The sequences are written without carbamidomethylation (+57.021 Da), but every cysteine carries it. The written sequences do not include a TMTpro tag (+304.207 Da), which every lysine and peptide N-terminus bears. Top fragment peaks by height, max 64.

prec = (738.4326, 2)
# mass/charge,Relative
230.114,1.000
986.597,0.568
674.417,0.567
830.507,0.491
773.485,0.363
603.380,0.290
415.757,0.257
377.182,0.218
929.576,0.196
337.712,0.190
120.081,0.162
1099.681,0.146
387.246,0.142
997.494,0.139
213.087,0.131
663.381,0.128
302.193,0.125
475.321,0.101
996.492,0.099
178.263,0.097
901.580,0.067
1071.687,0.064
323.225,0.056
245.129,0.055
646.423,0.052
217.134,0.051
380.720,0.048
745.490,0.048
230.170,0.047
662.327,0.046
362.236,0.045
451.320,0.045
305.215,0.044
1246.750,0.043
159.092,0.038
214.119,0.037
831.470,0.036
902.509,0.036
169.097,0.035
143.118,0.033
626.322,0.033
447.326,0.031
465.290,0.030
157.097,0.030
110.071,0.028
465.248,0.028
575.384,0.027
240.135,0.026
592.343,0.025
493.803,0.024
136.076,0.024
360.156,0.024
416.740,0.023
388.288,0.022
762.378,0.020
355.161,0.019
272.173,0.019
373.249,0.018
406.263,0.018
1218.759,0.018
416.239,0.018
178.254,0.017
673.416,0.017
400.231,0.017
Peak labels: 230.114 = y2 +PN; 377.182 = y3 +F; 362.236 = b1 +G; 475.321 = b2 +L; 603.380 = b3 +Q; 674.417 = b4 +A; 773.485 = b5 +V; 830.507 = b6 +G; 929.576 = b7 +V; 986.597 = b8 +G; 1099.681 = b9 +I; 1246.750 = b10 +F; 213.087 = y2-NH3; 360.156 = y3-NH3; 447.326 = a2; 575.384 = a3; 646.423 = a4; 745.490 = a5; 901.580 = a7; 1071.687 = a9; 1218.759 = a10; 157.097 = VG internal; 214.119 = GVG internal; 217.134 = FP-CO internal; 245.129 = FP internal; 120.081 = immonium F; 305.215 = intact tag
Plausible peptides:
1) GLQAVGVGIFPN: very strong
PTMs: only the fixed ones; Monoisotopic mass: 1474.8469 Da; Mass error: +2.6 ppm; Explained intensity: 71%; Bonds covered: 10 of 11; Species: Mus musculus; Termini: one end was not made by the enzyme; Order taken from the database: P11-N12

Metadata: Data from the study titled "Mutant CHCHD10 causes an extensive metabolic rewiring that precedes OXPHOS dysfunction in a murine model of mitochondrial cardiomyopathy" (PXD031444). Material from Mus musculus was analysed. Digest: trypsin. The spectra come from Orbitrap Fusion Lumos, and fragmentation was by HCD.